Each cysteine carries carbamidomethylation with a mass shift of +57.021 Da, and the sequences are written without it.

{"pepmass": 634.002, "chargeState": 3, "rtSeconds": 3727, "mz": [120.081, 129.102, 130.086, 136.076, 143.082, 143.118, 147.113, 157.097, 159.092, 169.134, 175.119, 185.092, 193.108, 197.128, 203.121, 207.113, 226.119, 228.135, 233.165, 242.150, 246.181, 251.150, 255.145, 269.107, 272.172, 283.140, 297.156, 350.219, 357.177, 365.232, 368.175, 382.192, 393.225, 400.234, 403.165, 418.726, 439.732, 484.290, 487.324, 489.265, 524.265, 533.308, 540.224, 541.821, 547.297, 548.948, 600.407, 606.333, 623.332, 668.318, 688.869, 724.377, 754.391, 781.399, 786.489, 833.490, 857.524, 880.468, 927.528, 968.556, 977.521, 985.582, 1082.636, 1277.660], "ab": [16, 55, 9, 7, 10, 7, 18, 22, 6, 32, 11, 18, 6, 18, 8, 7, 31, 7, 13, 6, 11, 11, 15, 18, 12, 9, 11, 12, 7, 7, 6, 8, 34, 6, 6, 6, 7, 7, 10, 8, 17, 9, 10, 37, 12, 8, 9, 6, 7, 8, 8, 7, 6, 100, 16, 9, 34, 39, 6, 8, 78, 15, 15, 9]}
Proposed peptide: (+43.01)-VLHMVGDKPVFSFQPR
Certainty: high, 99%
Could also be: n/a
Modified residues: carbamylation on the N-terminus; Molecular formula: C87H134N24O22S; Matched intensity: 62%; Bond coverage: 12 of 15; Source protein: Serine--tRNA ligase, mitochondrial (SARS2, Q9NP81); Protein positions: 188-203; Organism: Homo sapiens; Observed mass: 1898.984 Da; Stretches of unproven order: G6-K8, F11-S12
Fragment ions: y1 +R (175.119) | y2 +P (272.172) | y3 +Q (400.234) | y4 +F (547.297) | y6 +FS (781.399) | y7 +V (880.468) | y8 +P (977.521) | y8 2+ (489.265) | y11 +GDK (1277.660) | y12 2+ +V (688.869) | y13 2+ +M (754.391) | y14 3+ +H (548.948) | b1 +(+43.01)-V (143.082) | b3 +LH (393.225) | b4 +M (524.265) | b5 +V (623.332) | y2-NH3 (255.145) | a3 (365.232) | internal-VG-CO (129.102) | internal-VG (157.097) | internal-PV-CO (169.134) | internal-PV (197.128) | internal-QP (226.119) | internal-LH (251.150) | internal-HM (269.107) | internal-HMV (368.175) | internal-LHM (382.192) | internal-MVGD (403.165) | F immonium (120.081)

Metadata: Sample from Homo sapiens. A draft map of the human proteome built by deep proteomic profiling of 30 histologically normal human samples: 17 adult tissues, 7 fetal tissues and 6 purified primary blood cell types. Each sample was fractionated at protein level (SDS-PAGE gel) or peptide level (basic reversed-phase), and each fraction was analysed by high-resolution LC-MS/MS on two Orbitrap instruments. The sample: clinical group: histologically normal; time: adult; material: CD4+ T cells; extract: basic reversed-phase peptide fractionation; method: basic reversed-phase fractionation, LTQ Orbitrap Elite; fraction: 02. The peptides result from digestion with trypsin. Fragmentation technique: HCD.